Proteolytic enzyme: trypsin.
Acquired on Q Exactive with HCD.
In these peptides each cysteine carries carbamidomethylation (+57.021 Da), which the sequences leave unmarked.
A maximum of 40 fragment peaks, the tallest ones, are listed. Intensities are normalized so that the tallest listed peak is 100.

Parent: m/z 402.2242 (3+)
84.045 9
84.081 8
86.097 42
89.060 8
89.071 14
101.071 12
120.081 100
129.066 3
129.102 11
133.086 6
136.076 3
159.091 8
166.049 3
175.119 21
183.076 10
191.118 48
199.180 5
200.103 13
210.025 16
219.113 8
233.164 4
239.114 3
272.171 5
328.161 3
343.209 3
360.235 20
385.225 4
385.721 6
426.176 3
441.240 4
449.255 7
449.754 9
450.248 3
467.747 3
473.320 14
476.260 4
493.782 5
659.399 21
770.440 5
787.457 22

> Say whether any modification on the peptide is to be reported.
Negative.

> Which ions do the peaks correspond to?
y1	175.119
y3	360.235
y4	473.320
y5	659.399
y6	787.457
y8++	493.782
b2	219.113
y3-NH3	343.209
y6-NH3++	385.721
a2	191.118
internal-AQ	200.103
internal-AQQ	328.161
Imm-Q-NH3	84.045
Imm-K-NH3	84.081
Imm-L/I	86.097
Imm-Q	101.071
Imm-F	120.081
Imm-W	159.091

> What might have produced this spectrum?
* AFAQQWLGKR (prob. 99%)

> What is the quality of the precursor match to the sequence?
The m/z should be 402.2244 in theory, so the error is -0.4 ppm.

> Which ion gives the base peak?
m/z 120.081 is due to Imm-F, that is, the immonium ion of phenylalanine.